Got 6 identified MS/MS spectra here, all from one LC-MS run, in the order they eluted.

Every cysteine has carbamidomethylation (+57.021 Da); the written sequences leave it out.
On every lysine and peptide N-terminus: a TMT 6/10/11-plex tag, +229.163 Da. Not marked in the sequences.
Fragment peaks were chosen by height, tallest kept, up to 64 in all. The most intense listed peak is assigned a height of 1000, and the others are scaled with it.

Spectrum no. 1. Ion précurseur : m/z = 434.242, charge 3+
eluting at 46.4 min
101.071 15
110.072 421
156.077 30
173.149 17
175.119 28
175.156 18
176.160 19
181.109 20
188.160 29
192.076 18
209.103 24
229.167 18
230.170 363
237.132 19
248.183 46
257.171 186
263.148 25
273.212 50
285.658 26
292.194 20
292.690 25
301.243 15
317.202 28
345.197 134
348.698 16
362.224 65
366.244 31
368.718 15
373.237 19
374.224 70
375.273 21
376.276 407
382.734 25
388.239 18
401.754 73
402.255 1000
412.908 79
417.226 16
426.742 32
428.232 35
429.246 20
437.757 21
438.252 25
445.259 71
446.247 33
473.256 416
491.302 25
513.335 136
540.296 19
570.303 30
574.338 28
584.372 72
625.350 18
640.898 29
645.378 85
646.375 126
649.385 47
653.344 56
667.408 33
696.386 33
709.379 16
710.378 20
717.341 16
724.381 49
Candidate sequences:
  DQPM(ox)AHK: 99%
Precursor neutral mass: 1299.704 Da
Stretches of unproven order: none
Ion assignments:
101.07  imm. Q
110.07  imm. H
181.11  int(AH-28)
209.10  int(AH)
230.17  intact tag
257.17  y2^2+
292.69  y3^2+
317.20  a1
345.20  b1
376.28  y1
412.91  precursor-64^3+
445.26  a2
473.26  b2
513.34  y2
570.30  b3
584.37  y3
653.34  b4-64
667.41  y4-64
717.34  b4
724.38  b5-64

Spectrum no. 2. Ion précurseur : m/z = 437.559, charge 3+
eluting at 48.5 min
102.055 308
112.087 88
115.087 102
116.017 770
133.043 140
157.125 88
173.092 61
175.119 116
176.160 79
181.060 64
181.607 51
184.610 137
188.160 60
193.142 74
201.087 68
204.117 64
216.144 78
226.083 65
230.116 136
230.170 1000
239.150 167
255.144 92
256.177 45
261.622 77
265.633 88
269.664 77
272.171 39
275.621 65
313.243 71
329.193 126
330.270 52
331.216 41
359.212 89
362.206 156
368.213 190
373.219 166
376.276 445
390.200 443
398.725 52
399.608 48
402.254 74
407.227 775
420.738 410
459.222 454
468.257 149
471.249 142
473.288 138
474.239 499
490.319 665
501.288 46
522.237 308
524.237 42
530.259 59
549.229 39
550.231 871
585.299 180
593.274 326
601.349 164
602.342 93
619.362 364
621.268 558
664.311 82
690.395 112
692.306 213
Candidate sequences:
  CCAAENK: 99%
Source protein: Albumin (ALB, P49822)
Protein's organism: Canis lupus
Precursor neutral mass: 1309.655 Da
Stretches of unproven order: none
Ion assignments:
102.06  imm. E
133.04  imm. C(cam)
230.17  intact tag
362.21  a1
376.28  y1
390.20  b1
473.29  y2-17
490.32  y2
522.24  a2
550.23  b2
593.27  a3
601.35  y3-18
619.36  y3
621.27  b3
664.31  a4
690.40  y4
692.31  b4

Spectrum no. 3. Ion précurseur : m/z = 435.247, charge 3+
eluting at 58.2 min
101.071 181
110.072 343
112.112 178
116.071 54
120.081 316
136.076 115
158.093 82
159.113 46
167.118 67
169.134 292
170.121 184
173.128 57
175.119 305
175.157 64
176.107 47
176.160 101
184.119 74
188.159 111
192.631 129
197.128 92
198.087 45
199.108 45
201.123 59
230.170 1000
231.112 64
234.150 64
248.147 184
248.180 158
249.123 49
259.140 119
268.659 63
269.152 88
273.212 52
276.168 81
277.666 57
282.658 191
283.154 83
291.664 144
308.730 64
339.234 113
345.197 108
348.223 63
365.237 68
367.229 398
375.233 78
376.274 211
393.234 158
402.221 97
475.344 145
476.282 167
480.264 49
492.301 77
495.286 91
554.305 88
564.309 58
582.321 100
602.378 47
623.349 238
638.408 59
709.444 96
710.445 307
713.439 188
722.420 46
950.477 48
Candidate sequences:
  HQSVFTVTR: 90%
Source protein: Adiponectin B (C1QC, A0A3B0ITT8)
Protein's organism: Canis lupus
Precursor neutral mass: 1302.719 Da
Stretches of unproven order: none
Ion assignments:
101.07  imm. Q
110.07  imm. H
120.08  imm. F
158.09  y1-17
175.12  y1
184.12  b1^2+
230.17  intact tag
248.15  b2^2+
259.14  y2-17
276.17  y2
282.66  b3-18^2+
283.15  b3-17^2+
291.66  b3^2+
339.23  a1
367.23  b1
375.23  y3
476.28  y4
495.29  b2
564.31  b3-18
582.32  b3
623.35  y5
722.42  y6

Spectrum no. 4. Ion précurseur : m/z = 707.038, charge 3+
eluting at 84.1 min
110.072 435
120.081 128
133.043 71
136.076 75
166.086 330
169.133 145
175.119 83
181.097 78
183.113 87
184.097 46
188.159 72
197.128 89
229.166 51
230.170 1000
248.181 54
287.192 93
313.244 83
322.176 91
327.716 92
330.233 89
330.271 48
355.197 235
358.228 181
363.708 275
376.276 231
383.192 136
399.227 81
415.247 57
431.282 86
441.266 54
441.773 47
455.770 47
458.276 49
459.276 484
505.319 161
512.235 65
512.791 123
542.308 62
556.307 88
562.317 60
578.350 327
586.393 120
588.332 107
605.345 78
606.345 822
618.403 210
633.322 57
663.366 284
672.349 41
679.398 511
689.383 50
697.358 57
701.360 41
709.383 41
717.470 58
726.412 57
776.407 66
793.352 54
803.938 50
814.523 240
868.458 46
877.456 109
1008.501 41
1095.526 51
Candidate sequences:
  RPQDALNSMTLNICTR: 99%
Source protein: Complement C3 (C3, A0A8C0NYP3)
Protein's organism: Canis lupus
Precursor neutral mass: 2118.092 Da
Stretches of unproven order: R1-D4, L11-T15
Ion assignments:
133.04  imm. C(cam)
175.12  y1
230.17  intact tag
355.20  b4-17^2+
363.71  b4^2+
399.23  b5^2+
455.77  b6^2+
512.79  b7^2+
556.31  b8^2+
672.35  b10^2+
697.36  y12^2+
701.36  precursor-17^3+
709.38  b4-17
726.41  b4
776.41  y6
877.46  y7
1008.50  y8
1095.53  y9

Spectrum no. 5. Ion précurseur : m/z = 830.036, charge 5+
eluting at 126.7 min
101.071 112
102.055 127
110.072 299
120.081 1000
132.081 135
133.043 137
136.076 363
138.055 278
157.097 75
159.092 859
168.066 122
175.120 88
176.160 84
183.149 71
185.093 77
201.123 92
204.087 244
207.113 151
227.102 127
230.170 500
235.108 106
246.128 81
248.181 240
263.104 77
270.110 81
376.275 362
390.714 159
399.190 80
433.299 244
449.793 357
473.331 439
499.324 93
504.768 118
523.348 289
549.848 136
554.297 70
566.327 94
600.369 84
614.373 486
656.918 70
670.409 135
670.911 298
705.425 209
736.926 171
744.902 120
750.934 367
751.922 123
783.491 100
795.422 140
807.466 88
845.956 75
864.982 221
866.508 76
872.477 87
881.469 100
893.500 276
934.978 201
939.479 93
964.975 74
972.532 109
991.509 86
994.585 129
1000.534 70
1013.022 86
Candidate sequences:
  VKPDVTELCLDGWSFDATTLDEHGAM(ox)LFFK: 90%
Precursor neutral mass: 4145.144 Da
Stretches of unproven order: V1-D4, W13-M26
Ion assignments:
102.06  imm. E
110.07  imm. H
120.08  imm. F
133.04  imm. C(cam)
159.09  imm. W
201.12  int(VT)
207.11  int(SF-28)
230.17  intact tag
235.11  int(SF)
263.10  int(FD)
376.28  y1
449.79  b4^2+
499.32  b5^2+
523.35  y2
549.85  b6^2+
614.37  b7^2+
670.41  y3
670.91  b8^2+
750.93  b9^2+
783.49  y4
807.47  b10^2+
864.98  b11^2+
893.50  b12^2+
994.59  y7-64

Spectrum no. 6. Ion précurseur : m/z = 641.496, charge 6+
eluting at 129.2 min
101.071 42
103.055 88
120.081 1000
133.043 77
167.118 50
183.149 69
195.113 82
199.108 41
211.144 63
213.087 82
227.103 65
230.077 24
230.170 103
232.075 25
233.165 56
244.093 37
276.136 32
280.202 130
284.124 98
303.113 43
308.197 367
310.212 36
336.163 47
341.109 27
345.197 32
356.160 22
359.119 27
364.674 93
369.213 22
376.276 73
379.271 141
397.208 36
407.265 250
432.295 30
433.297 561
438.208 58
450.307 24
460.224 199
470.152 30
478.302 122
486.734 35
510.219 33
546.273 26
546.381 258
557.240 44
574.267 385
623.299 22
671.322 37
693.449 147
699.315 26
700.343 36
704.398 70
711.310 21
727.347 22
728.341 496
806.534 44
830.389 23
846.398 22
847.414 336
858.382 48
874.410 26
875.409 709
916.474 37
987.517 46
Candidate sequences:
  DDNPGFPPLVAPEPDALCAAFQDNEQLFLGK: 90%
Source protein: Albumin (ALB, P49822)
Protein's organism: Canis lupus
Precursor neutral mass: 3842.932 Da
Stretches of unproven order: P7-Q26
Ion assignments:
101.07  imm. Q
120.08  imm. F
133.04  imm. C(cam)
167.12  int(PP-28)
183.15  int(PL-28)
195.11  int(PP)
199.11  int(PE-28)
211.14  int(PL)
213.09  int(PD)
227.10  int(PE)
230.08  int(DN)
230.17  intact tag
232.08  int(CA)
244.09  int(QD)
276.14  int(FQ)
284.12  int(PDA)
303.11  int(CAA)
308.20  int(PPL)
310.21  int(PLV)
341.11  int(DNE-18)
345.20  b1
359.12  int(DNE)
376.28  y1
397.21  int(VAPE)
407.27  int(PPLV)
433.30  y2
460.22  b2
478.30  int(PPLVA)
510.22  int(PEPDA)
546.27  a3
546.38  y3
557.24  b3-17
574.27  b3
623.30  int(PEPDAL)
671.32  b4
693.45  y4
700.34  a5
711.31  b5-17
728.34  b5
806.53  y5
847.41  a6
858.38  b6-17
875.41  b6

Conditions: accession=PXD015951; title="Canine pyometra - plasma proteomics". Biological source: Canis lupus familiaris. Plasma proteome profiles of dogs with pyometra, a uterine inflammatory disease from secondary bacterial infection, were compared with clinically healthy dogs. Six healthy and six affected bitches were analysed with TMT sixplex labelling, with a pooled internal standard in each set. Sample conditions: material: blood plasma. The enzyme used for digestion was trypsin. The instrument was Q Exactive Plus.